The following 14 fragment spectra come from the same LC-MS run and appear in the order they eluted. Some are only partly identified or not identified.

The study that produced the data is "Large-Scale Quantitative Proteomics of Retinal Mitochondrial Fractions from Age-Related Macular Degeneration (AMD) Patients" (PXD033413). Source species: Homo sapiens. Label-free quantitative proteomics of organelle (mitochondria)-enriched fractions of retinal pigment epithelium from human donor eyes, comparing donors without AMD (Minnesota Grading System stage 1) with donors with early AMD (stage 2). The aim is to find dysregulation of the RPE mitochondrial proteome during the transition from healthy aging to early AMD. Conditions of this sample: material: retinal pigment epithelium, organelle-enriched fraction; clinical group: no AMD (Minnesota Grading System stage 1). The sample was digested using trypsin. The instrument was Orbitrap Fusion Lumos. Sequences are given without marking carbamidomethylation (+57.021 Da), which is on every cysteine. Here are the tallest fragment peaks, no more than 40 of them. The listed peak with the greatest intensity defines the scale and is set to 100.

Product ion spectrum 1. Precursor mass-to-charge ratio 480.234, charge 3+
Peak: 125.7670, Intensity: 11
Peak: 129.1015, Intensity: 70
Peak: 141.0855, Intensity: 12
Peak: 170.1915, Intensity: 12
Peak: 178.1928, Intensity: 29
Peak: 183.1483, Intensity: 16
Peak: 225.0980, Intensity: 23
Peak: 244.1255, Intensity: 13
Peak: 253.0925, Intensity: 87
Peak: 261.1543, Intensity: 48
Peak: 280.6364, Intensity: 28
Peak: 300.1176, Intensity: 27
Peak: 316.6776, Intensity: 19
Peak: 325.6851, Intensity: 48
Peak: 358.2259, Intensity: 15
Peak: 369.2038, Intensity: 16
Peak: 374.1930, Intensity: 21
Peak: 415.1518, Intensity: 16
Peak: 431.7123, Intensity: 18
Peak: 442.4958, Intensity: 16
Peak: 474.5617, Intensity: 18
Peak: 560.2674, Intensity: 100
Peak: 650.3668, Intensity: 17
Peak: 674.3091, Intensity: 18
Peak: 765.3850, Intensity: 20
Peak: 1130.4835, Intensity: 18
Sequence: DHSKPISNPSDNK
Confidence: very likely, 90%
Elemental formula: C59H95N19O23
Calculated mass: 1437.6848 Da
Matched intensity: 64%
Protein match: Trans-Golgi network integral membrane protein 2 (TGOLN2, O43493)
Taxon: Homo sapiens
Identified fragments: 261.1543 -> y2, 560.2674 -> y5, 280.6364 -> y5++, 674.3091 -> y6, 253.0925 -> b2, 765.3850 -> b7, 129.1015 -> y1-H2O, 244.1255 -> y2-NH3, 374.1930 -> b7-H2O++, 225.0980 -> a2, 474.5617 -> prec-NH3+++, 300.1176 -> int. PSD

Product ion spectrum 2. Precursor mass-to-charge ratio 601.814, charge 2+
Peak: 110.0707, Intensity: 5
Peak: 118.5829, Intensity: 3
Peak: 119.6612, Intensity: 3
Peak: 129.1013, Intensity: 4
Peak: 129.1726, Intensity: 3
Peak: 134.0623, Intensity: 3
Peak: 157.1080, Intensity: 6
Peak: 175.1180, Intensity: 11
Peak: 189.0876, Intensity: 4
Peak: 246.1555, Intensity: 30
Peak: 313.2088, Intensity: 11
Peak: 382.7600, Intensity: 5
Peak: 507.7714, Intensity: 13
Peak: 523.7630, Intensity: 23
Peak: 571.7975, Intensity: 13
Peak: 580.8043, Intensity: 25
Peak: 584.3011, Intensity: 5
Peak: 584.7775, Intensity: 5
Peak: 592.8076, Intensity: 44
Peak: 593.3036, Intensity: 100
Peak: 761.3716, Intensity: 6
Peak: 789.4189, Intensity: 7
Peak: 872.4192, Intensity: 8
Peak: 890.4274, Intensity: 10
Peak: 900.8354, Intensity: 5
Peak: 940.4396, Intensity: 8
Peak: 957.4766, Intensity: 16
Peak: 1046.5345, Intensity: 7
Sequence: RREESLGEAR
Confidence: near certain, 98%
Elemental formula: C47H83N19O18
Calculated mass: 1201.6163 Da
Matched intensity: 74%
Protein match: Spectrin beta chain, non-erythrocytic 2 (SPTBN2, O15020)
Taxon: Homo sapiens
Identified fragments: 175.1180 -> y1, 246.1555 -> y2, 761.3716 -> y7, 890.4274 -> y8, 1046.5345 -> y9, 523.7630 -> y9++, 313.2088 -> b2, 957.4766 -> b8, 157.1080 -> y1-H2O, 872.4192 -> y8-H2O, 940.4396 -> b8-NH3, 592.8076 -> prec-H2O++, 593.3036 -> prec-NH3++

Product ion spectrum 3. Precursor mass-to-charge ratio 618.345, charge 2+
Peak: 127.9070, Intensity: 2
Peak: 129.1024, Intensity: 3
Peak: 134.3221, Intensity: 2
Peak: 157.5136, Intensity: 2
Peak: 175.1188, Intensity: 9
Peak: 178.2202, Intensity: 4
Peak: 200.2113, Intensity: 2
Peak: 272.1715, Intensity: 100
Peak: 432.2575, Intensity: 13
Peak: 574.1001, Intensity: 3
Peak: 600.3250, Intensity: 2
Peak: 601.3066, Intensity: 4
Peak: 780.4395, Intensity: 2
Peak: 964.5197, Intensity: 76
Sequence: [+42.0106]-GRISPGSPGLPR
Confidence: very likely, 90%
Elemental formula: C53H90N18O16
Calculated mass: 1234.6782 Da
Matched intensity: 83%
Protein match: Isoform 7 of SUN domain-containing protein 1 (SUN1, O94901-7)
Taxon: Homo sapiens
Identified fragments: 175.1188 -> y1, 272.1715 -> y2, 780.4395 -> y8, 964.5197 -> b10

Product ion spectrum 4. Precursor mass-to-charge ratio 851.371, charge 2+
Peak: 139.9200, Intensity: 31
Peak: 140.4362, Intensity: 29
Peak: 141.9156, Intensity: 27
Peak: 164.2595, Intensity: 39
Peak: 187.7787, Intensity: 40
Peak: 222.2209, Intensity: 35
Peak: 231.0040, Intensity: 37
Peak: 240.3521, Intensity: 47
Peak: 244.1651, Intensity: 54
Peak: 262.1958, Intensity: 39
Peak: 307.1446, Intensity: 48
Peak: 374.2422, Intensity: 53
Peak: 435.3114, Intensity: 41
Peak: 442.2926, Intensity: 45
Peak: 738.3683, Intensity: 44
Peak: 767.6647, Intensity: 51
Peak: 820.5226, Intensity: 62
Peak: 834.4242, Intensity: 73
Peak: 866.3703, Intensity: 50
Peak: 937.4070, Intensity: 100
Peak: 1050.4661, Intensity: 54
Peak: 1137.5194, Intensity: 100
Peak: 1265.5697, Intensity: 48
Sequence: SSFDGASLASDKNDCK
Confidence: very likely, 90%
Elemental formula: C68H108N20O29S
Calculated mass: 1700.7312 Da
Matched intensity: 26%
Protein match: GRAM domain-containing protein 2B (GRAMD2B, Q96HH9)
Taxon: Homo sapiens
Identified fragments: 307.1446 -> y2, 866.3703 -> y7, 937.4070 -> y8, 1137.5194 -> y10

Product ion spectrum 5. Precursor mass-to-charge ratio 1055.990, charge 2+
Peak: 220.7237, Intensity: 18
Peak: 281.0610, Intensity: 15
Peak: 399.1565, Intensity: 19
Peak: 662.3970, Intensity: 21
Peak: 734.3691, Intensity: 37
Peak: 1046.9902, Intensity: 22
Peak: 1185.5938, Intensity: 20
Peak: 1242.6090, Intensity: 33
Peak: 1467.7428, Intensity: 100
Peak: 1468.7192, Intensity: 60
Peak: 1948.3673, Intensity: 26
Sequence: SPGEDASPGAGHEQEAFLGVR
Confidence: toss-up, 60%
Identified fragments: 662.3970 -> y6, 1185.5938 -> y10, 1242.6090 -> y11, 1467.7428 -> y14, 734.3691 -> y14++, 1046.9902 -> prec-H2O++

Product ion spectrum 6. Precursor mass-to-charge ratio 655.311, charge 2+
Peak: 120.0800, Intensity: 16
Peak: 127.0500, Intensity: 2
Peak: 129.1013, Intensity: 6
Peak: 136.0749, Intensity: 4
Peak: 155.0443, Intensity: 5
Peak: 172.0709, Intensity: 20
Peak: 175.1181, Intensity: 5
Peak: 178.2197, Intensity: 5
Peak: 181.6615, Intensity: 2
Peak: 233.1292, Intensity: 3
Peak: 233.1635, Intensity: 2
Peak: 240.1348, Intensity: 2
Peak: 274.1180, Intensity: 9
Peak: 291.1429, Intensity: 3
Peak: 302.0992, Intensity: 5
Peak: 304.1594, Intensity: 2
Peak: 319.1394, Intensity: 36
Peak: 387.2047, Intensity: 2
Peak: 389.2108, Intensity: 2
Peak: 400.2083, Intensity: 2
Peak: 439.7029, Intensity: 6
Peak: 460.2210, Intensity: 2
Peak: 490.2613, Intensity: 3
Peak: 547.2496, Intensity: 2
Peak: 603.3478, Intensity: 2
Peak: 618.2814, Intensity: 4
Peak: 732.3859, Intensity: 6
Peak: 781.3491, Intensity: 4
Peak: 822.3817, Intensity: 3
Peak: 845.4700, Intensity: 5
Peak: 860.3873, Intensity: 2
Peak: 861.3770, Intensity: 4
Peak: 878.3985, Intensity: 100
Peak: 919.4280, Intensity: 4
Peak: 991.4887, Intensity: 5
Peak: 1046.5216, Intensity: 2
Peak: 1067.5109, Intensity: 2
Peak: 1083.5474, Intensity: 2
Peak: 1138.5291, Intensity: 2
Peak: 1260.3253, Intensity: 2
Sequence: GNFIPYANEER
Confidence: near certain, 99%
Elemental formula: C58H84N16O19
Calculated mass: 1308.6099 Da
Matched intensity: 74%
Protein match: ATP-binding cassette sub-family A member 2 (ABCA2, Q9BZC7)
Taxon: Homo sapiens
Identified fragments: 175.1181 -> y1, 304.1594 -> y2, 547.2496 -> y4, 618.2814 -> y5, 781.3491 -> y6, 878.3985 -> y7, 439.7029 -> y7++, 991.4887 -> y8, 172.0709 -> b2, 319.1394 -> b3, 861.3770 -> y7-NH3, 155.0443 -> b2-NH3, 860.3873 -> b8-NH3, 291.1429 -> a3, 120.0800 -> imm. F, 136.0749 -> imm. Y

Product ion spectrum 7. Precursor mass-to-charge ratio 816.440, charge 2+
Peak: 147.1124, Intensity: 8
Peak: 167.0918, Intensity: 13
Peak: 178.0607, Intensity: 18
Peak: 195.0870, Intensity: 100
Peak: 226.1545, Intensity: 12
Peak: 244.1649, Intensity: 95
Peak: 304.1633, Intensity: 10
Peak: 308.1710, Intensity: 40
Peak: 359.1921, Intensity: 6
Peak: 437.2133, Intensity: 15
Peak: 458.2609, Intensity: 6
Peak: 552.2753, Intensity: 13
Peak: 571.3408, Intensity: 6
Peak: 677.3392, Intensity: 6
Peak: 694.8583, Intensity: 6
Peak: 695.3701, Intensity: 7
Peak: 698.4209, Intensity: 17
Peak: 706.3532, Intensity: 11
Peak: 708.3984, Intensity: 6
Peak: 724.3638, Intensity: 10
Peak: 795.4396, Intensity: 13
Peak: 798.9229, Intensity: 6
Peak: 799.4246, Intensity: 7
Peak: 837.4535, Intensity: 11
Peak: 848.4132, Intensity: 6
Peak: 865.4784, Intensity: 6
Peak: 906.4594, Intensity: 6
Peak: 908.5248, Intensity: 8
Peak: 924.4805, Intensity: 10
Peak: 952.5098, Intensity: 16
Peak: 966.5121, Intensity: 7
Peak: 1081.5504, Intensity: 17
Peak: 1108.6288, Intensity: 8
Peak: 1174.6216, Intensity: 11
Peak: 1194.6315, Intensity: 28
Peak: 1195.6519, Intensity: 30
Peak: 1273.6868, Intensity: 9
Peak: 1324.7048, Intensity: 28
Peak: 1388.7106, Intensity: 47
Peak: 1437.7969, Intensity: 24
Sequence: GHLESSLLSHLVDPK
Confidence: near certain, 99%
Elemental formula: C72H118N20O23
Calculated mass: 1630.8679 Da
Matched intensity: 77%
Protein match: Galactosylgalactosylxylosylprotein 3-beta-glucuronosyltransferase 3 (B3GAT3, O94766)
Taxon: Homo sapiens
Identified fragments: 147.1124 -> y1, 244.1649 -> y2, 359.1921 -> y3, 458.2609 -> y4, 571.3408 -> y5, 708.3984 -> y6, 795.4396 -> y7, 908.5248 -> y8, 1108.6288 -> y10, 1195.6519 -> y11, 1324.7048 -> y12, 1437.7969 -> y13, 195.0870 -> b2, 308.1710 -> b3, 437.2133 -> b4, 724.3638 -> b7, 837.4535 -> b8, 924.4805 -> b9, 1174.6216 -> b11, 1273.6868 -> b12, 1388.7106 -> b13, 694.8583 -> b13++, 226.1545 -> y2-H2O, 706.3532 -> b7-H2O, 906.4594 -> b9-H2O, 167.0918 -> a2

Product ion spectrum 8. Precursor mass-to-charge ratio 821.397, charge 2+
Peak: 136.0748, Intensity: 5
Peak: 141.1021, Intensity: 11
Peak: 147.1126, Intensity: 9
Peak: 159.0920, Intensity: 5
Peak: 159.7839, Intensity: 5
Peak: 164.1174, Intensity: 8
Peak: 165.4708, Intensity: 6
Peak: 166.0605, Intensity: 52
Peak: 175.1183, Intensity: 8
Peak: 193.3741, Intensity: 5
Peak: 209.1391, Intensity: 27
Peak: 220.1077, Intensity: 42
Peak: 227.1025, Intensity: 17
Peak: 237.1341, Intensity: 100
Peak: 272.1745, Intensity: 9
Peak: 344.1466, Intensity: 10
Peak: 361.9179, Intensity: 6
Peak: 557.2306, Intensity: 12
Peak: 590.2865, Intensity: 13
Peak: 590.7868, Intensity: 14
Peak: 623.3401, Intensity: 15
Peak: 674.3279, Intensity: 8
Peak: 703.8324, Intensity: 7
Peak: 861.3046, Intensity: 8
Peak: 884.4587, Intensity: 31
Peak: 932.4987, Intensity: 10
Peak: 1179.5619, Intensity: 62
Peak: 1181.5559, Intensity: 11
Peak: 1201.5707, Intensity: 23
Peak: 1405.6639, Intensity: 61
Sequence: VHPEPGTWDSFLEK
Confidence: very likely, 90%
Elemental formula: C76H108N18O23
Calculated mass: 1640.7835 Da
Matched intensity: 56%
Protein match: Sulfotransferase 1A1 (SULT1A1, P50225)
Taxon: Homo sapiens
Identified fragments: 147.1126 -> y1, 623.3401 -> y5, 1179.5619 -> y10, 590.2865 -> y10++, 1405.6639 -> y12, 237.1341 -> b2, 209.1391 -> a2, 227.1025 -> int. PE, 557.2306 -> int. PGTWD, 159.0920 -> imm. W, 590.7868 -> y10++ 13C

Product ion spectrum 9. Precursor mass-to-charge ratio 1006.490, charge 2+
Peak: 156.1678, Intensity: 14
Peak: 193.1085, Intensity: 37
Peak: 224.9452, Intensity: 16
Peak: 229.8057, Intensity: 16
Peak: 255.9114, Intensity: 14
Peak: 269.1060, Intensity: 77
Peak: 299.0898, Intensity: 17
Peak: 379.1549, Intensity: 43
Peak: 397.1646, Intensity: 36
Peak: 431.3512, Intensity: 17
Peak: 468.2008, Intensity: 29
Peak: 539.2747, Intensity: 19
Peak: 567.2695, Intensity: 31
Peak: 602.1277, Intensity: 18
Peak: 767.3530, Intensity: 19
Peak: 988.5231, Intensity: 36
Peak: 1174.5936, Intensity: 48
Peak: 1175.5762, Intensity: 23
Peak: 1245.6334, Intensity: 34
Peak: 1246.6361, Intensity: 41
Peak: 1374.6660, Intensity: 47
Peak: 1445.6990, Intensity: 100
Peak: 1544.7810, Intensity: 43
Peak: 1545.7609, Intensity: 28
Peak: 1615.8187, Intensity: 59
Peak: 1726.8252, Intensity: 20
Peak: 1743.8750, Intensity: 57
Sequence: HMQAVAEAWAQLQGSSAAR
Confidence: very likely, 90%
Elemental formula: C85H134N28O27S
Calculated mass: 2010.9694 Da
Matched intensity: 77%
Protein match: Spectrin beta chain, non-erythrocytic 2 (SPTBN2, O15020)
Taxon: Homo sapiens
Identified fragments: 988.5231 -> y10, 1174.5936 -> y11, 1245.6334 -> y12, 1374.6660 -> y13, 1445.6990 -> y14, 1544.7810 -> y15, 1615.8187 -> y16, 1743.8750 -> y17, 269.1060 -> b2, 397.1646 -> b3, 468.2008 -> b4, 567.2695 -> b5, 767.3530 -> b7, 379.1549 -> b3-H2O, 539.2747 -> a5, 1246.6361 -> y12 13C

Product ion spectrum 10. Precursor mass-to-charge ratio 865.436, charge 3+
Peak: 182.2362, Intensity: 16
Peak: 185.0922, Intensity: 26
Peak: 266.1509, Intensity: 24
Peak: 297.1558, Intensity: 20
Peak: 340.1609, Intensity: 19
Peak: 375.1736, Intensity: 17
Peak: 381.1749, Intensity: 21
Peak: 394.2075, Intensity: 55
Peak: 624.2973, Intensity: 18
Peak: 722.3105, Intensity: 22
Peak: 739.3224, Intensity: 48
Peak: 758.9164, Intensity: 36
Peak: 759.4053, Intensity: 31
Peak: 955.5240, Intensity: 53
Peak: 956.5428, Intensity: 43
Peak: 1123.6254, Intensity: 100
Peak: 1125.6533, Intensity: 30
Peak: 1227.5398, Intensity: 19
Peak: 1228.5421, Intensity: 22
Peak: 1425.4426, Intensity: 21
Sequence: DPPAETQPQNPPAQPAPNAWQVIK
Confidence: toss-up, 60%
Identified fragments: 955.5240 -> y8, 1123.6254 -> y10, 758.9164 -> y14++, 381.1749 -> b4, 739.3224 -> b7, 722.3105 -> b7-NH3, 185.0922 -> a2, 266.1509 -> int. PPA, 297.1558 -> int. PAQ, 340.1609 -> int. PQN, 394.2075 -> int. PPAQ, 624.2973 -> int. PPAETQ

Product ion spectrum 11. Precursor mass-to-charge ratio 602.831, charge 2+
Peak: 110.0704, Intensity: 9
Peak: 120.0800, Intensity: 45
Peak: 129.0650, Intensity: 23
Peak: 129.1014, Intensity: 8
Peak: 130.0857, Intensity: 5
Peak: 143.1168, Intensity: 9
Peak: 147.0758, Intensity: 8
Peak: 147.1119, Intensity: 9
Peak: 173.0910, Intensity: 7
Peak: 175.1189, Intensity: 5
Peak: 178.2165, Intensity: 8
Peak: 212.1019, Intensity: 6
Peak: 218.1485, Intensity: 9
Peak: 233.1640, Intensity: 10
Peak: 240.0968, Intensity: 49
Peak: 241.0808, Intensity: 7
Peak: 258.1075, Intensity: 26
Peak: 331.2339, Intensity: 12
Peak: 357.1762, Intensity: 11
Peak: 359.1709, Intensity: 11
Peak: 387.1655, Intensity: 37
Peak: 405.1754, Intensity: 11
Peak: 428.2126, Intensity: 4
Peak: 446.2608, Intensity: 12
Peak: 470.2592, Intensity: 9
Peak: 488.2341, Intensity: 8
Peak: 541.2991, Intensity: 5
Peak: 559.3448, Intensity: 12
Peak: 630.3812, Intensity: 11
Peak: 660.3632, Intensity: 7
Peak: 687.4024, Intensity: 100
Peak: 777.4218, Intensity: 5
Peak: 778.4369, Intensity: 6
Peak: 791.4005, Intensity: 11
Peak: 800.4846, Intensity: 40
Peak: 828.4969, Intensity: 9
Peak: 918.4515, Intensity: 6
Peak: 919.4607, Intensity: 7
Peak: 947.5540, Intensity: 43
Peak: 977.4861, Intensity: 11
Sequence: EQFLGALDLAK
Confidence: near certain, 99%
Elemental formula: C55H89N13O17
Calculated mass: 1203.6499 Da
Matched intensity: 75%
Protein match: L-dopachrome tautomerase (DCT, P40126)
Taxon: Homo sapiens
Identified fragments: 147.1119 -> y1, 218.1485 -> y2, 331.2339 -> y3, 446.2608 -> y4, 559.3448 -> y5, 630.3812 -> y6, 687.4024 -> y7, 800.4846 -> y8, 947.5540 -> y9, 258.1075 -> b2, 405.1754 -> b3, 129.1014 -> y1-H2O, 130.0857 -> y1-NH3, 240.0968 -> b2-H2O, 241.0808 -> b2-NH3, 387.1655 -> b3-H2O, 129.0650 -> int. GA, 357.1762 -> int. GALD, 120.0800 -> imm. F

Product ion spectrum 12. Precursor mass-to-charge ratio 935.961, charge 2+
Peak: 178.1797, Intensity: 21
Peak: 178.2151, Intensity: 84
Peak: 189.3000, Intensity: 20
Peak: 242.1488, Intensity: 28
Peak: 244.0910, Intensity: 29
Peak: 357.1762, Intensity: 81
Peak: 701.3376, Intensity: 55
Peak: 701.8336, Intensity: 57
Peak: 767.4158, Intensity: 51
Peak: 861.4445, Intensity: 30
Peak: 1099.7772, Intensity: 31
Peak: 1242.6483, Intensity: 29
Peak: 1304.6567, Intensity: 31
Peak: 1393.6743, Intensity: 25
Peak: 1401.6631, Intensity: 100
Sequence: LQDLPPCWGLDIVCGK
Confidence: very likely, 90%
Elemental formula: C83H131N21O24S2
Calculated mass: 1869.9117 Da
Matched intensity: 57%
Protein match: Bridge-like lipid transfer protein family member 1 (BLTP1, Q2LD37)
Taxon: Homo sapiens
Identified fragments: 861.4445 -> y8, 1401.6631 -> y12, 701.3376 -> y12++, 242.1488 -> b2, 357.1762 -> b3, 244.0910 -> int. QD, 701.8336 -> y12++ 13C

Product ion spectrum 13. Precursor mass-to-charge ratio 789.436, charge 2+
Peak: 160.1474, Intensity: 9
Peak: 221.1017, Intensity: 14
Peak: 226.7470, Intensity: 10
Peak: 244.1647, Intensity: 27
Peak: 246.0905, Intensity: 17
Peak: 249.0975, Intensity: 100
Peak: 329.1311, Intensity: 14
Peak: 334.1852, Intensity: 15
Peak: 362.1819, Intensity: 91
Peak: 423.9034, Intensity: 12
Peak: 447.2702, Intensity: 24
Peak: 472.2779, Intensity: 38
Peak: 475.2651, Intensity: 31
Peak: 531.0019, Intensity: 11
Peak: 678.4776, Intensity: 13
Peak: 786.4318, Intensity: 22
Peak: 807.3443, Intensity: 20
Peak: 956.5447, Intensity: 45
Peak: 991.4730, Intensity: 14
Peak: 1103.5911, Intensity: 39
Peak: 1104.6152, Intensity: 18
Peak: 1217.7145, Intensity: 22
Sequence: [-17.0265]-QHIIFGISLNPEVK
Confidence: very likely, 90%
Elemental formula: C74H116N18O20
Calculated mass: 1576.8613 Da
Matched intensity: 69%
Protein match: Low-density lipoprotein receptor-related protein 2 (LRP2, P98164)
Taxon: Homo sapiens
Identified fragments: 472.2779 -> y4, 786.4318 -> y7, 956.5447 -> y9, 1103.5911 -> y10, 249.0975 -> b2, 362.1819 -> b3, 475.2651 -> b4, 221.1017 -> a2, 334.1852 -> a3, 447.2702 -> a4

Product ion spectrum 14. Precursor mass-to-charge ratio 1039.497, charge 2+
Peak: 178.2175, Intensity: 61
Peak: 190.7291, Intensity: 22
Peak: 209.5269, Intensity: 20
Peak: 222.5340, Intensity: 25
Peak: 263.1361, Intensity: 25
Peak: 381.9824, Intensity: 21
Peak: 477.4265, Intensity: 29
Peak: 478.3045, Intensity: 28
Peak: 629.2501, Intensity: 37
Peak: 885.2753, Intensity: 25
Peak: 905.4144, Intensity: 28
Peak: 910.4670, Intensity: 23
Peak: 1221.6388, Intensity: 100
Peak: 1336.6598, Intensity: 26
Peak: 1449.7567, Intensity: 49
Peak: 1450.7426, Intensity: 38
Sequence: DDNGNILDPDETSTIALFK
Confidence: toss-up, 60%
Identified fragments: 478.3045 -> y4, 1221.6388 -> y11, 1336.6598 -> y12, 1449.7567 -> y13, 629.2501 -> b6